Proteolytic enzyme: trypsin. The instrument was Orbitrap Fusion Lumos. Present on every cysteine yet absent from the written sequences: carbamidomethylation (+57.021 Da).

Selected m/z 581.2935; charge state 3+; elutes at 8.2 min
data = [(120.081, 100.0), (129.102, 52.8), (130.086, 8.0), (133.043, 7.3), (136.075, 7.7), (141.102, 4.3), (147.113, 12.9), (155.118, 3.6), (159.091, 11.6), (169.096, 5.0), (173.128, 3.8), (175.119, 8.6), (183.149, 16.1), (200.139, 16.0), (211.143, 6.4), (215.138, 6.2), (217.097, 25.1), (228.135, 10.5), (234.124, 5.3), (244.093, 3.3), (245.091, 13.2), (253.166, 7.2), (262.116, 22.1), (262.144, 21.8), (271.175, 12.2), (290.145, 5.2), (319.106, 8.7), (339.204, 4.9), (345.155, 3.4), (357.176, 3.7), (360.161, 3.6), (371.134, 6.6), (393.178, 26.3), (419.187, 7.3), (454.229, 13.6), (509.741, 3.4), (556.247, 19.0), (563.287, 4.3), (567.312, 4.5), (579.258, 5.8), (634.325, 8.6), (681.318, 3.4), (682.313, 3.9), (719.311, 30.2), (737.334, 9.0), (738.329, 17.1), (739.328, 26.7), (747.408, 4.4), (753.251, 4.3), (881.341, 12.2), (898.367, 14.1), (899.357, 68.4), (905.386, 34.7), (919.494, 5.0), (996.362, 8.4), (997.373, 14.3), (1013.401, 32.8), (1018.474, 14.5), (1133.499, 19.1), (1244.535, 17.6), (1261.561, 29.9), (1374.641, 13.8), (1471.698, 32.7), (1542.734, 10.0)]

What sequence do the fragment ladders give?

A neutral mass of 1740.859 Da follows from the precursor at m/z 581.2935 with charge 3+.

The y ions, taken from the C-terminus, build up from water plus a proton (19.018):
y1 175.119: +156.101 = R
y2 290.145: +115.026 = D
y3 419.187: +129.042 = E
y4 556.247: +137.060 = H
y5 719.311: +163.064 = Y
y6 905.386: +186.075 = W
y7 1018.474: +113.088 = L/I
y8 1133.499: +115.025 = D
y9 1261.561: +128.062 = Q
y10 1374.641: +113.080 = L/I
y11 1471.698: +97.057 = P
y12 1542.734: +71.036 = A
MH+ minus the last y ion: 199.13 = a gap consistent with A + K

Reading the b ions from the N-terminus, with a proton (1.007) as the start:
b2 200.139: +199.132 = a gap consistent with A + K
b3 271.175: +71.036 = A

What the steps support is [gap 199.132]APLQDLWYHEDR; they leave the rest open. L = Leu or Ile.

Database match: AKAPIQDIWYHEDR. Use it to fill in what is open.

199.132 Da is AK, whose residues add up to 199.132.
The whole peptide comes to 1740.858 Da, against 1740.859 measured.

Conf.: firm
Matched peaks: 905.39: y6, 1471.70: y11, 719.31: y5, 1261.56: y9, 1133.50: y8, 556.25: y4, 1244.54: y9-NH3, 200.14: b2, 1018.47: y7, 1374.64: y10, 454.23: int. PIQD, 271.18: b3, 159.09: imm. W, 1542.73: y12, 175.12: y1, 136.08: imm. Y, 419.19: y3, 253.17: b3-H2O, 290.15: y2, 339.20: int. PIQ, 567.31: int. PIQDI, 357.18: int. IQD, 360.16: y5 2+, 509.74: y7 2+